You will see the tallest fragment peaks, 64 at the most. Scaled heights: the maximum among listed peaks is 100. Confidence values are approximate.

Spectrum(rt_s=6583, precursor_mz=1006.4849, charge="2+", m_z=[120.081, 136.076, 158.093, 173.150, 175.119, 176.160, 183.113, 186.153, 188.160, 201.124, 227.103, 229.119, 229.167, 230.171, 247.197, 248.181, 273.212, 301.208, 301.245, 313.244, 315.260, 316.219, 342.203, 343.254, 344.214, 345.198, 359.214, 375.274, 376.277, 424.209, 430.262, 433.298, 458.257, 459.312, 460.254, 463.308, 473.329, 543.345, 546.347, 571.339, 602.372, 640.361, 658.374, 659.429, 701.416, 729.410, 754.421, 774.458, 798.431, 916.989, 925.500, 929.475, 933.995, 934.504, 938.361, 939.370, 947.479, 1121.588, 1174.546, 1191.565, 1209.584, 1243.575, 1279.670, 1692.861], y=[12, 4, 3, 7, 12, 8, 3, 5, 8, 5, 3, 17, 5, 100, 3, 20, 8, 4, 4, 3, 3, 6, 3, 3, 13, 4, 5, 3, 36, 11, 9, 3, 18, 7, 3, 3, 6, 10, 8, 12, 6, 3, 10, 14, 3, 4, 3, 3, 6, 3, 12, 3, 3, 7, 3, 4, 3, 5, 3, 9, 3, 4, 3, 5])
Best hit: (tmt)-NNLSASMFDLS(ph)M(ox)K(tmt) [0.80] / (tmt)-NNLSAS(ph)MFDLSM(ox)K(tmt) [0.15]
The fragments leave the site open.
From protein: Rab11 family-interacting protein 5 (Rab11fip5, Q8R361)
Residues: 171-183
Taxon: Mus musculus
Peak annotations (best match): 230.171 -> intact tag; 376.277 -> y1; 458.257 -> b2; 344.214 -> b1; 571.339 -> b3; 120.081 -> imm. F; 543.345 -> a3; 658.374 -> b4; 430.262 -> a2; 1191.565 -> b9-H2O; 459.312 -> y2-CH4SO; 798.431 -> b6-H2O; 316.219 -> a1; 729.410 -> b5; 947.479 -> b7; 1209.584 -> b9; 640.361 -> b4-H2O; 701.416 -> a5; 929.475 -> b7-H2O

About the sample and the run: The analysed material came from Mus musculus. The study asks which phosphorylation sites in mouse cortical neurons depend on the kinase SLK. Cultured neurons were transduced with control or shRNA against Slk lentivirus (5 replicates each), TMT10plex-labelled, combined, phospho-enriched and fractionated, so each run holds all conditions mixed. Sample conditions: material: cultured cortical neurons; time: 14-15 days in vitro; medium: Basal Medium Eagle with B-27, FBS, glucose, L-glutamine; extract: phosphopeptide enrichment; mixed conditions: control vector (channels 126-128C) and Slk knockdown shRNA (channels 129N-131). Cleavage enzyme: trypsin. The instrument in this experiment was Q Exactive; ions were fragmented by HCD.